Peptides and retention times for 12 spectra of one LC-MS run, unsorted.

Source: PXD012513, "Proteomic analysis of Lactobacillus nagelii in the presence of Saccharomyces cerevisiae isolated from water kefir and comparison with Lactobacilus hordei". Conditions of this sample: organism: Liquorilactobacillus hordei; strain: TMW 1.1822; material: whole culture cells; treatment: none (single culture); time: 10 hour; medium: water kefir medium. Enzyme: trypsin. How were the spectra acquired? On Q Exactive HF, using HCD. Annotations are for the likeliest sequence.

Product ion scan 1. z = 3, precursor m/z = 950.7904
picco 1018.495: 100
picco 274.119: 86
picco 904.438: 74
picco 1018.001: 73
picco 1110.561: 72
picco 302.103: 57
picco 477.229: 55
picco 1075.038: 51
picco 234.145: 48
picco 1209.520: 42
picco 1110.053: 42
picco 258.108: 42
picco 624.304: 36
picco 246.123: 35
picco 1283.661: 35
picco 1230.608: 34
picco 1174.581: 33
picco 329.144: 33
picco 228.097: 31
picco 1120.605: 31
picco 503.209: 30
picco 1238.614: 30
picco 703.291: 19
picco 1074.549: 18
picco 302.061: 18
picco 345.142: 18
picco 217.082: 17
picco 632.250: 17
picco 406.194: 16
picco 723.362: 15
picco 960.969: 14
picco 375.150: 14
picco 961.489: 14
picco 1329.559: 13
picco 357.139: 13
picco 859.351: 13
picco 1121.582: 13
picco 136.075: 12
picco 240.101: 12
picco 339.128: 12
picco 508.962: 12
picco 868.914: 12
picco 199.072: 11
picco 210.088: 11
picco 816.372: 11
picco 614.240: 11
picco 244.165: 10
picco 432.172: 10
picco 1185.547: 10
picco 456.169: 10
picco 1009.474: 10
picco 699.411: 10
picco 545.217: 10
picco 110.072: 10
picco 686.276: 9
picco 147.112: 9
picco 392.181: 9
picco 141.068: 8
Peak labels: 147.112 y1, 234.145 y2, 406.194 y4, 477.229 y5, 624.304 y6, 723.362 y7, 1120.605 y12, 1283.661 y13, 868.914 y17 2+, 904.438 y18 2+, 960.969 y19 2+, 1018.001 y20 2+, 1074.549 y21 2+, 1110.053 y22 2+, 1174.581 y23 2+, 1238.614 y24 2+, 375.150 b4, 503.209 b5, 632.250 b6, 703.291 b7, 816.372 b8, 1009.474 y20-NH3 2+, 141.068 b2-H2O, 228.097 b3-H2O, 357.139 b4-H2O, 614.240 b6-H2O, 199.072 int SE-H2O, 217.082 int SE, 258.108 int EQ, 329.144 int QEA, 345.142 int SEQ, 432.172 int SSEQ, 110.072 immonium H, 136.075 immonium Y, 1018.495 y20 2+ isotope, 1110.561 y22 2+ isotope
Sequence: ASSEQEAINIANDSHYGLGGIVFAGDSK
P(correct): 0.99
Eluted at 96.1 min

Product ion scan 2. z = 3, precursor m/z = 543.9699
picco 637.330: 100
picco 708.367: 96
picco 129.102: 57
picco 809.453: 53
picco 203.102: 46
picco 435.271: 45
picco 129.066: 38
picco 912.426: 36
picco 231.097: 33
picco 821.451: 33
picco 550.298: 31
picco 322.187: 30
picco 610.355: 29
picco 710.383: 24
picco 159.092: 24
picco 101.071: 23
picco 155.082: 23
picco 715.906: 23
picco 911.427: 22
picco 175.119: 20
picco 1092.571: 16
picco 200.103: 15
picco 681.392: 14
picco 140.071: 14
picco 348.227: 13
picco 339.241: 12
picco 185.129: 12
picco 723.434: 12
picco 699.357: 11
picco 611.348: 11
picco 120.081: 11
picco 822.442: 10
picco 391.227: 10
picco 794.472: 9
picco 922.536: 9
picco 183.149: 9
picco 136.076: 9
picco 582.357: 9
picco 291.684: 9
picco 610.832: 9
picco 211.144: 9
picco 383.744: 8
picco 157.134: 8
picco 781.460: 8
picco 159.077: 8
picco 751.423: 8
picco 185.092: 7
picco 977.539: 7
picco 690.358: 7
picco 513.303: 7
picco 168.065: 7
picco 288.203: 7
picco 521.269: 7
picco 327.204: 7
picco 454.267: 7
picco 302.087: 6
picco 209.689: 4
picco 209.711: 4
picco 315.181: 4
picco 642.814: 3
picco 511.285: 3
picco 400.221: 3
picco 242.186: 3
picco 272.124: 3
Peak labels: 175.119 y1, 288.203 y2, 435.271 y3, 550.298 y4, 637.330 y5, 708.367 y6, 821.451 y7, 977.539 y9, 1092.571 y10, 610.832 y11 2+, 715.906 y13 2+, 751.423 y14 2+, 129.066 b2, 200.103 b3, 710.383 b8, 809.453 b9, 922.536 b10, 690.358 y6-H2O, 101.071 a2, 781.460 a9, 157.134 int LA-CO, 159.077 int AS, 183.149 int PL-CO, 185.129 int LA, 211.144 int PL, 242.186 int LK, 272.124 int DGV, 339.241 int PLK, 400.221 int KDGV, 454.267 int PLKD, 511.285 int PLKDG, 610.355 int PLKDGV, 120.081 immonium F
Sequence: GAAPLKDGVLASDFLR
P(correct): 0.99
Eluted at 86.0 min

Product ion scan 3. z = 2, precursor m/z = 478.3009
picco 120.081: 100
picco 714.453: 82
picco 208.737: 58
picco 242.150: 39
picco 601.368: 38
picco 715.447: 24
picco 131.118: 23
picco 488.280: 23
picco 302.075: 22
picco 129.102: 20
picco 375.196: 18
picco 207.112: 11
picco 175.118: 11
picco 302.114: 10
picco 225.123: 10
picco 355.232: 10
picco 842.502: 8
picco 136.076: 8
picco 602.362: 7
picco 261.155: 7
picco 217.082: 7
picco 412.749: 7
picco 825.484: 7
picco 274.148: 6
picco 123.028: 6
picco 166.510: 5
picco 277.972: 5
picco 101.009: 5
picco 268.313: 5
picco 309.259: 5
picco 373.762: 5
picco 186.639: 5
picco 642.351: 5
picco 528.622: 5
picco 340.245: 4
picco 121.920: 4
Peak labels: 175.118 y1, 375.196 y3, 488.280 y4, 601.368 y5, 714.453 y6, 842.502 y7, 242.150 b2, 355.232 b3, 825.484 y7-NH3, 412.749 y7-H2O 2+, 225.123 b2-NH3
Sequence: IQLLLAER
P(correct): 0.99
Eluted at 78.4 min

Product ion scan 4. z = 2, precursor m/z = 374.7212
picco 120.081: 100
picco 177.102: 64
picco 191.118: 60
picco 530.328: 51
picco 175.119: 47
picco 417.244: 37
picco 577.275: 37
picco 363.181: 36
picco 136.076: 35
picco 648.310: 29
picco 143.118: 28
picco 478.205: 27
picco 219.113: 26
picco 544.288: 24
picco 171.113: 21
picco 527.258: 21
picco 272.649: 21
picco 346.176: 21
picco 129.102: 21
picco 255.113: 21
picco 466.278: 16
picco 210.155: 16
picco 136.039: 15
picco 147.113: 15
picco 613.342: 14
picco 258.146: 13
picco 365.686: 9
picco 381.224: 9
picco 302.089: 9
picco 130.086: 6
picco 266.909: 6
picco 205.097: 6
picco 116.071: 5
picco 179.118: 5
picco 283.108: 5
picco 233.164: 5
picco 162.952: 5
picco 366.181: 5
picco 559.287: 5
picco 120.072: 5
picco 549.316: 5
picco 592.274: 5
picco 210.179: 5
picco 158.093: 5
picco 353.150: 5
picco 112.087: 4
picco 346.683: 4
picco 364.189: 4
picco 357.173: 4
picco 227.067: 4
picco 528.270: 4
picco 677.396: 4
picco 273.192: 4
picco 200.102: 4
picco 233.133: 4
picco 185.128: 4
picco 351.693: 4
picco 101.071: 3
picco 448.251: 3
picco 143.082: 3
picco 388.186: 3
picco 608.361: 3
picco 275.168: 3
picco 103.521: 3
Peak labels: 147.113 y1, 275.168 y2, 417.244 y4, 530.328 y5, 677.396 y6, 219.113 b2, 129.102 y1-H2O, 130.086 y1-NH3, 258.146 y2-NH3, 191.118 a2, 101.071 immonium Q, 120.081 immonium F
Sequence: AFIAAQK
P(correct): 0.95
Probable second peptide in the scan: VAVDMGR, charge 2, m/z 374.19; its peaks: 171.113 b2, 175.119 y1, 363.181 y3, 478.205 y4, 577.275 y5, 648.310 y6
Eluted at 35.4 min

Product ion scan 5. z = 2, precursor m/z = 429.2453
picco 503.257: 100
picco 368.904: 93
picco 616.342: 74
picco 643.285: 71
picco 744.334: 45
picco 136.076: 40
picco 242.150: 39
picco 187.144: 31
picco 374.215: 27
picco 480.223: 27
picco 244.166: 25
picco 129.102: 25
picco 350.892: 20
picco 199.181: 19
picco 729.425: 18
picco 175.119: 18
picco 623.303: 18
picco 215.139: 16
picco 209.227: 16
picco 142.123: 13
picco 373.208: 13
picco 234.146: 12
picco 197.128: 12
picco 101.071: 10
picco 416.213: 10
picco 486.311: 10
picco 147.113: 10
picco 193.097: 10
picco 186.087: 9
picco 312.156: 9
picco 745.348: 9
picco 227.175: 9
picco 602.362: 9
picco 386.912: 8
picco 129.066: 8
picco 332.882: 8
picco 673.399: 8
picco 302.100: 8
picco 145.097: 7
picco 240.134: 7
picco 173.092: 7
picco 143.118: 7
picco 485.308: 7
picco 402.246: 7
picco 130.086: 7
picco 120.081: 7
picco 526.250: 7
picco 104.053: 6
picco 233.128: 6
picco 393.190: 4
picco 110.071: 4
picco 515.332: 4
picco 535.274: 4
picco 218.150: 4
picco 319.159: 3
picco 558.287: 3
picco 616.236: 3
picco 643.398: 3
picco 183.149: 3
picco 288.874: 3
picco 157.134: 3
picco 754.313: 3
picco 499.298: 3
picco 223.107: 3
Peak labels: 175.119 y1, 374.215 y3, 503.257 y4, 616.342 y5, 729.425 y6, 129.066 b2, 242.150 b3, 101.071 a2
Sequence: GALLEAQR
P(correct): 0.99
Probable second peptide in the scan: ANASLLNR, charge 2, m/z 429.74; its peaks: 186.087 b2, 402.246 y3, 515.332 y4, 602.362 y5, 673.399 y6
Eluted at 39.5 min

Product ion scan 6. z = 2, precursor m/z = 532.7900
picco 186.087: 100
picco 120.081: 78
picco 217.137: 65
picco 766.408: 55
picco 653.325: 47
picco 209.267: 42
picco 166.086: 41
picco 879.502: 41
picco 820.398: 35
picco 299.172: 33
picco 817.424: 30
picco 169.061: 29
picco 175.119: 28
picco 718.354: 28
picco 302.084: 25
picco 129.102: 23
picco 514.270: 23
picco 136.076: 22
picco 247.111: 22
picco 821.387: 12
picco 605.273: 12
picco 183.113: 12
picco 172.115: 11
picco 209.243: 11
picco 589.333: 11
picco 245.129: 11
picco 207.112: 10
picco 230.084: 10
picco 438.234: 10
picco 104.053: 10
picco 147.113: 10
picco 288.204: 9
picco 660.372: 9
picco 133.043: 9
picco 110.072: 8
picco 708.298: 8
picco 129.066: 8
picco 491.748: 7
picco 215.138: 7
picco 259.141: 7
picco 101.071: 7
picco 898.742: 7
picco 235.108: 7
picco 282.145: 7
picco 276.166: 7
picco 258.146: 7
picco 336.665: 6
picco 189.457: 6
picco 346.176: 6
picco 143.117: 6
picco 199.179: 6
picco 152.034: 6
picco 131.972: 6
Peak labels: 147.113 y1, 438.234 y3, 653.325 y5, 766.408 y6, 186.087 b2, 299.172 b3, 129.102 y1-H2O, 258.146 y2-NH3, 169.061 b2-NH3, 282.145 b3-NH3, 101.071 immonium Q, 136.076 immonium Y
Sequence: GQLISQYQK
P(correct): 0.99
Eluted at 41.1 min

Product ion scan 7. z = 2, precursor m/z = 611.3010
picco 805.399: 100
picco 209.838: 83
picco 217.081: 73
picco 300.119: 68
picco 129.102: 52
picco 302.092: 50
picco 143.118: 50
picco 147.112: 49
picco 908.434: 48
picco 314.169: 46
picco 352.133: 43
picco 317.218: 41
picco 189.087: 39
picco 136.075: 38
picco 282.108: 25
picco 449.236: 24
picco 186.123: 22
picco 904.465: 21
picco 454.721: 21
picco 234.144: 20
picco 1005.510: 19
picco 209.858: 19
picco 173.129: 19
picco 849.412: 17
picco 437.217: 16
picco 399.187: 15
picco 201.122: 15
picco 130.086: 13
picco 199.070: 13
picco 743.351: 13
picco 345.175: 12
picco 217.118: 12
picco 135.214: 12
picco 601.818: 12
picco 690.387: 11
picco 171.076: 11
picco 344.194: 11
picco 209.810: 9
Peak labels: 147.112 y1, 234.144 y2, 449.236 y5, 690.387 y7, 805.399 y8, 904.465 y9, 1005.510 y10, 217.081 b2, 129.102 y1-H2O, 130.086 y1-NH3, 217.118 y2-NH3, 199.070 b2-H2O, 300.119 b3-H2O, 399.187 b4-H2O, 189.087 a2, 173.129 int TV-CO, 201.122 int TV
Sequence: DTTVDQLGSASK
P(correct): 0.99
Eluted at 41.7 min

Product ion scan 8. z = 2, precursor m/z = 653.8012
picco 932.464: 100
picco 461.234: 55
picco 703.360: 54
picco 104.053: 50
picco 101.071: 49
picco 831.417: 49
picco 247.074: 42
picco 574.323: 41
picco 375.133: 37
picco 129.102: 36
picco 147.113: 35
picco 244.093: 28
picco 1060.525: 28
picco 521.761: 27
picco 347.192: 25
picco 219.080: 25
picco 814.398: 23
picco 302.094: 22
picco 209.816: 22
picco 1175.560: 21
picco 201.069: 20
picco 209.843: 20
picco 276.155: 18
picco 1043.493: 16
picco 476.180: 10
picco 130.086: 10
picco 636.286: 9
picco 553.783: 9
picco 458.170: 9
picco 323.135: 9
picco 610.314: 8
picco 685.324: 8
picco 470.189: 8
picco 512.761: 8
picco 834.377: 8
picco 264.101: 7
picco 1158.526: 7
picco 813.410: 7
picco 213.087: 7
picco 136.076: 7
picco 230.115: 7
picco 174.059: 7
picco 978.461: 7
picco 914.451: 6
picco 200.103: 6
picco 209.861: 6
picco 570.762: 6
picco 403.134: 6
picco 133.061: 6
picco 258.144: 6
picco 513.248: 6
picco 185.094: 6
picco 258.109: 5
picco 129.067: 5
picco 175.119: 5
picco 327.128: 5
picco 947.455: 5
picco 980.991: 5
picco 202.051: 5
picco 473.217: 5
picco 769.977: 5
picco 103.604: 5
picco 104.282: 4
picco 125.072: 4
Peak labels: 147.113 y1, 276.155 y2, 347.192 y3, 461.234 y4, 574.323 y5, 703.360 y6, 831.417 y7, 932.464 y8, 1060.525 y9, 1175.560 y10, 247.074 b2, 375.133 b3, 476.180 b4, 129.102 y1-H2O, 130.086 y1-NH3, 258.144 y2-H2O, 813.410 y7-H2O, 814.398 y7-NH3, 914.451 y8-H2O, 1043.493 y9-NH3, 521.761 y9-H2O 2+, 1158.526 y10-NH3, 458.170 b4-H2O, 219.080 a2, 230.115 int QT, 244.093 int DQ, 258.109 int QE, 101.071 immonium Q, 104.053 immonium M
Sequence: MDQTQELNAEK
P(correct): 0.99
Eluted at 34.3 min

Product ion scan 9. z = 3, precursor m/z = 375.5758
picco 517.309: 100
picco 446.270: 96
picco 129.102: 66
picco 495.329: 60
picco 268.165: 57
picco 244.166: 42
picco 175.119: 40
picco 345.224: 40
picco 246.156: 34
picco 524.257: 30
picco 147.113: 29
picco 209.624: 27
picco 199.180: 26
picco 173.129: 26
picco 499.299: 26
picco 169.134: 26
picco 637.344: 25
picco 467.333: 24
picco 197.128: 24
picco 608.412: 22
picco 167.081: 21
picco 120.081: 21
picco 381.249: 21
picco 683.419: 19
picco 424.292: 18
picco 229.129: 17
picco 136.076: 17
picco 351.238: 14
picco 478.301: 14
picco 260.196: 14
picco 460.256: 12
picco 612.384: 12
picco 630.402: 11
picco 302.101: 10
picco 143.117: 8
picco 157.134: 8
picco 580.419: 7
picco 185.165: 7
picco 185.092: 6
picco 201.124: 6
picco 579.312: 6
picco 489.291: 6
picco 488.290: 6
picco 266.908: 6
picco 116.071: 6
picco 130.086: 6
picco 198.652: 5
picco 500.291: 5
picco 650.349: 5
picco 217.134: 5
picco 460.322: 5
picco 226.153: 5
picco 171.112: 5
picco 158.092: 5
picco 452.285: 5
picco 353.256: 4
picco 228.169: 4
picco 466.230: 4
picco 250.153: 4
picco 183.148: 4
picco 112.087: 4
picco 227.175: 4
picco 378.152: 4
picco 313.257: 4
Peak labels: 175.119 y1, 246.156 y2, 345.224 y3, 446.270 y4, 517.309 y5, 228.169 b2, 424.292 b4, 495.329 b5, 608.412 b6, 158.092 y1-NH3, 229.129 y2-NH3, 499.299 y5-H2O, 250.153 y5-H2O 2+, 612.384 y6-H2O, 683.419 y7-H2O, 478.301 b5-NH3, 467.333 a5, 580.419 a6, 143.117 int VA-CO, 169.134 int VP-CO, 171.112 int VA, 173.129 int TV-CO, 197.128 int VP, 201.124 int TV, 268.165 int PVA, 381.249 int PVAL, 452.285 int PVALA, 112.087 immonium R-NH3
Sequence: KVPVALATVAR
P(correct): 0.99
Eluted at 54.0 min

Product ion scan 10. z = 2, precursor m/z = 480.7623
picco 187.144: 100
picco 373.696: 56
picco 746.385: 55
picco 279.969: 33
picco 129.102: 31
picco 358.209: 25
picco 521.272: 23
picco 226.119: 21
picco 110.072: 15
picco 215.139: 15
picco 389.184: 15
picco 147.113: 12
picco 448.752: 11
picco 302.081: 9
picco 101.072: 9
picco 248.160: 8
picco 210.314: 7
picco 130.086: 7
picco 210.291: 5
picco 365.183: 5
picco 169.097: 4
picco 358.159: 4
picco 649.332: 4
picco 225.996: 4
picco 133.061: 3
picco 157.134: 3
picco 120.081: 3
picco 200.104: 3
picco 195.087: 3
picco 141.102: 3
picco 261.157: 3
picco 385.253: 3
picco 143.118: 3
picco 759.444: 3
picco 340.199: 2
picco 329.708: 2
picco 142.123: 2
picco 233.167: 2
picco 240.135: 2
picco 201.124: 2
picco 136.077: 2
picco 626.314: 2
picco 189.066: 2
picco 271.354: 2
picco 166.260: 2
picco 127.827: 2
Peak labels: 147.113 y1, 261.157 y2, 358.209 y3, 521.272 y4, 649.332 y5, 746.385 y6, 373.696 y6 2+, 215.139 b2, 129.102 y1-H2O, 130.086 y1-NH3, 340.199 y3-H2O, 365.183 y6-NH3 2+, 187.144 a2, 226.119 int PQ, 389.184 int PQY, 101.072 immonium Q, 136.077 immonium Y
Sequence: TIPQYPNK
P(correct): 0.99
Eluted at 37.6 min

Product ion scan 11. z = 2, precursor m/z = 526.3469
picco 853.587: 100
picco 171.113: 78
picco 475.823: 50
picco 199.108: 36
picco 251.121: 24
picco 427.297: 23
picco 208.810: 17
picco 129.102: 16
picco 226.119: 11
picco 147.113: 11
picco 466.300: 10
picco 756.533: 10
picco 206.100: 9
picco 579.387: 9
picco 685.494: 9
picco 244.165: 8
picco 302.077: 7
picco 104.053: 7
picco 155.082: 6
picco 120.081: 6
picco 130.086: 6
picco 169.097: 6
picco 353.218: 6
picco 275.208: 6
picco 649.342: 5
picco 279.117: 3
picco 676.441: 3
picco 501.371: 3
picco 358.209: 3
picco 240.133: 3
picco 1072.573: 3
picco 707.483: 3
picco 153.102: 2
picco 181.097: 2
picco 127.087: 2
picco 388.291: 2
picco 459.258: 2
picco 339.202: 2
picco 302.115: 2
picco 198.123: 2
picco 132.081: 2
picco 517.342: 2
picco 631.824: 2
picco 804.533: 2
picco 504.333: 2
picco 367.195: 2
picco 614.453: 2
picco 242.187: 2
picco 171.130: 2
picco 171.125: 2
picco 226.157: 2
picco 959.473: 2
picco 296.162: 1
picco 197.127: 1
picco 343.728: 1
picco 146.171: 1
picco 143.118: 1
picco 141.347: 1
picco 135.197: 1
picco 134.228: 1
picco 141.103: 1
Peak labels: 147.113 y1, 275.208 y2, 388.291 y3, 501.371 y4, 614.453 y5, 685.494 y6, 756.533 y7, 853.587 y8, 427.297 y8 2+, 475.823 y9 2+, 199.108 b2, 296.162 b3, 367.195 b4, 129.102 y1-H2O, 130.086 y1-NH3, 181.097 b2-H2O, 171.113 a2, 339.202 a4, 517.342 prec-H2O 2+, 141.103 int PA-CO, 169.097 int PA, 240.133 int PAA, 242.187 int LK, 353.218 int PAAI, 466.300 int PAAIL, 579.387 int PAAILL
Sequence: TPPAAILLKK
P(correct): 0.99
Eluted at 54.4 min

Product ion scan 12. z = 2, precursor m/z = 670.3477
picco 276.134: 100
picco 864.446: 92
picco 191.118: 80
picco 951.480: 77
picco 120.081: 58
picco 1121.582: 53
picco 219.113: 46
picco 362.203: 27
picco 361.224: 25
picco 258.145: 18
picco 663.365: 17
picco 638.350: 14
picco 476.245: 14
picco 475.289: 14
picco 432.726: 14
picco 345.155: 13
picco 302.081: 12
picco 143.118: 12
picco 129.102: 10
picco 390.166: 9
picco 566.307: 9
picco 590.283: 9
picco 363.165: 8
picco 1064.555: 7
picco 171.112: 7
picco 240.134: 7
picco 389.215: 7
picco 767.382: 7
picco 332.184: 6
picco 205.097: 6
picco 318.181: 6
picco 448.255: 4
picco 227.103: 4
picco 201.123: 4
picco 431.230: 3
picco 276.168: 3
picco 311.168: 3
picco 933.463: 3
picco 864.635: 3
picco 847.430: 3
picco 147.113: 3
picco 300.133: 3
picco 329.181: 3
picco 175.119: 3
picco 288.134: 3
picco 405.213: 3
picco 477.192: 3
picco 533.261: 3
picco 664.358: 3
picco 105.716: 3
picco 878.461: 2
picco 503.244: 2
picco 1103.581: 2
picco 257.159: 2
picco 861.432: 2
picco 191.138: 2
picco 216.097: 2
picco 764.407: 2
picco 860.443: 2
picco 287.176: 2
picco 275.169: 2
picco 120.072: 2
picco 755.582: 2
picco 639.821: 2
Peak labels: 147.113 y1, 275.169 y2, 362.203 y3, 475.289 y4, 638.350 y5, 864.446 y7, 432.726 y7 2+, 951.480 y8, 1064.555 y9, 1121.582 y10, 219.113 b2, 276.134 b3, 389.215 b4, 476.245 b5, 129.102 y1-H2O, 257.159 y2-H2O, 258.145 y2-NH3, 933.463 y8-H2O, 1103.581 y10-H2O, 191.118 a2, 361.224 a4, 448.255 a5, 143.118 int GL-CO, 171.112 int GL, 201.123 int LS, 205.097 int FG, 216.097 int SQ, 227.103 int PE, 318.181 int FGL, 329.181 int LSQ, 390.166 int PEY, 405.213 int FGLS, 590.283 int PEYLS, 120.081 immonium F
Sequence: AFGLSPEYLSQK
P(correct): 0.99
Eluted at 79.8 min